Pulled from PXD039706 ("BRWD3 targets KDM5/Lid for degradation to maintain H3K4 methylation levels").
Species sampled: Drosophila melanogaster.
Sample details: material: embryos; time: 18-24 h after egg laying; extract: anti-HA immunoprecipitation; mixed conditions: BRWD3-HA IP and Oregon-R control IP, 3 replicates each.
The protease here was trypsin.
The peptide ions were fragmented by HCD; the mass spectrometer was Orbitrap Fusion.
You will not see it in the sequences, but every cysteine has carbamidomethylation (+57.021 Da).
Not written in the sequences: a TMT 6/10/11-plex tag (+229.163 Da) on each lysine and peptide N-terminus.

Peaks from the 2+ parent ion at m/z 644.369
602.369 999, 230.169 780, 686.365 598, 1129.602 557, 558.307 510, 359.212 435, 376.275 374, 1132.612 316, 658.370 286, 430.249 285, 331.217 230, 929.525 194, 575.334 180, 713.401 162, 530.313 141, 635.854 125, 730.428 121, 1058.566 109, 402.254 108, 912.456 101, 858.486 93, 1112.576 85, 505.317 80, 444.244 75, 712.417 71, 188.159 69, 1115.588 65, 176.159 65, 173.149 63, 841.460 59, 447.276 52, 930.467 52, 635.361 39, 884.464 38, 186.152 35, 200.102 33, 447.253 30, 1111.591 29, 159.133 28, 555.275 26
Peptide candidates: {"EAQQPEK": "99%"}
Modifications: only the fixed ones; Chemical formula: C50[13C]8H96N12[15N]2O18; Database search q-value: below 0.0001; Taxon: Drosophila melanogaster
Peak identities: y1 +K 376.275, y2 +E 505.317, y3 +P 602.369, y4 +Q 730.428, y5 +Q 858.486, y6 +A 929.525, b1 +E 359.212, b2 +A 430.249, b3 +Q 558.307, b4 +Q 686.365, b6 +PE 912.456, y4-H2O 712.417, y4-NH3 713.401, y5-NH3 841.460, a1 331.217, a2 402.254, a3 530.313, a4 658.370, a6 884.464, p-H2O++ 635.361, p-NH3++ 635.854, int AQ 200.102, tag ion 230.169